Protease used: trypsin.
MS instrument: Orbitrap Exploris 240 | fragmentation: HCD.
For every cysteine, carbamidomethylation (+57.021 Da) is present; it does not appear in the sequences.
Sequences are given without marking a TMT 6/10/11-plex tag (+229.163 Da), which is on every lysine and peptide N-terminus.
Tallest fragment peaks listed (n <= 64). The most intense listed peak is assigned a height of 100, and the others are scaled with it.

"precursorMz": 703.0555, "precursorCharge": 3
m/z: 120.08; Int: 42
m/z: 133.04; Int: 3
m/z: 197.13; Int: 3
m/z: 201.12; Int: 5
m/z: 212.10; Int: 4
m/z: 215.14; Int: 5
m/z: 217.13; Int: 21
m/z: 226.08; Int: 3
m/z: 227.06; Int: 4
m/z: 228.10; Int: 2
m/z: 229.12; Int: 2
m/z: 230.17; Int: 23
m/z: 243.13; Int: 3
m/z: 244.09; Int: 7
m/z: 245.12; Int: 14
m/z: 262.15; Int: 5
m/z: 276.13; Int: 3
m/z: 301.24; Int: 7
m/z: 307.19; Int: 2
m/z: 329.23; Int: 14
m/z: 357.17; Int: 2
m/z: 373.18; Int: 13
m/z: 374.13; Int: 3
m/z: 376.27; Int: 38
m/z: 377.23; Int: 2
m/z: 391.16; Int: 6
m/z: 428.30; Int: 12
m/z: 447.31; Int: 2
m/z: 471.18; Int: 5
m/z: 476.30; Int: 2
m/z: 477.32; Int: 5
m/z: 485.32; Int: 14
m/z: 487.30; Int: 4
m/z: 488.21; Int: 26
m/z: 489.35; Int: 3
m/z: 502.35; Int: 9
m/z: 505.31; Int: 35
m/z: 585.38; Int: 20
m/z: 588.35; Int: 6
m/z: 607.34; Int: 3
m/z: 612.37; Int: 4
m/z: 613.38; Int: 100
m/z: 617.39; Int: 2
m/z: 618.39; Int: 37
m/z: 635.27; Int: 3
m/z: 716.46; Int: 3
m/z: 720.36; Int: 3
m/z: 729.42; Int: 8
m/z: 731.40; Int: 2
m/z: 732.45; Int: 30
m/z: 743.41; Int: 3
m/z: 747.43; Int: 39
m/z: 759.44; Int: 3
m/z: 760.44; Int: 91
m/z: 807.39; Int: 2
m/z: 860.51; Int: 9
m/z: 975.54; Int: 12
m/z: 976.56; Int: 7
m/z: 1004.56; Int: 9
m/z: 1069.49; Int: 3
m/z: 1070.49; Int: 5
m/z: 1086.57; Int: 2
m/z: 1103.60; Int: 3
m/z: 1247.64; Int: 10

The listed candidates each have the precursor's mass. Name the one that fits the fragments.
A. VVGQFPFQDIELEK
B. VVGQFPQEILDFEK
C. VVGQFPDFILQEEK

Option A.

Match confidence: confident, 99%
Identified fragments:
376.27 y1
505.31 y2
618.39 y3
747.43 y4
860.51 y5
975.54 y6
1103.60 y7
329.23 b1
428.30 b2
485.32 b3
613.38 b4
760.44 b5
1004.56 b7
1247.64 b9
487.30 y2-H2O
729.42 y4-H2O
1086.57 y7-NH3
743.41 b5-NH3
301.24 a1
585.38 a4
732.45 a5
976.56 a7
201.12 internal DI-CO
215.14 internal IE-CO
217.13 internal FP-CO
229.12 internal DI
243.13 internal IE
244.09 internal QD
245.12 internal FP
276.13 internal QF
357.17 internal QDI
373.18 internal QFP
391.16 internal FQD
488.21 internal PFQD
120.08 imm F
230.17 whole tag